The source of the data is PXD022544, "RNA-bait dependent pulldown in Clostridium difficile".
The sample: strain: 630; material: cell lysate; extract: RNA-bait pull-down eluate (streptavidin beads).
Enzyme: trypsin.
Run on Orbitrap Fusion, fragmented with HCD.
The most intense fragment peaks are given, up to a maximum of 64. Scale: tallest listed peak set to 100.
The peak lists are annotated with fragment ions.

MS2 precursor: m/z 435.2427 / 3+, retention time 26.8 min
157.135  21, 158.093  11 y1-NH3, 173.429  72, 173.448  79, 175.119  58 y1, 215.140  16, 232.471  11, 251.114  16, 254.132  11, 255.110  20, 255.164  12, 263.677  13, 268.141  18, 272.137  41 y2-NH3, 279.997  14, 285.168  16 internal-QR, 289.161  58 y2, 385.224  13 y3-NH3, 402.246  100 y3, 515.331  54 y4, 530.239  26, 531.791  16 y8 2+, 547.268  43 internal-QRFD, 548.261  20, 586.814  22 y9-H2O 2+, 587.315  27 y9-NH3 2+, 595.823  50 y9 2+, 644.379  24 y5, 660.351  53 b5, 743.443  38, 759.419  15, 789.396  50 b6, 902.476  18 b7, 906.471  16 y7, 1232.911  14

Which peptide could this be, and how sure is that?
* LQRFDELINR (firm, 99%)

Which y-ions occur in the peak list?
y1, y2, y3, y4, y5, y7, y8 and y9.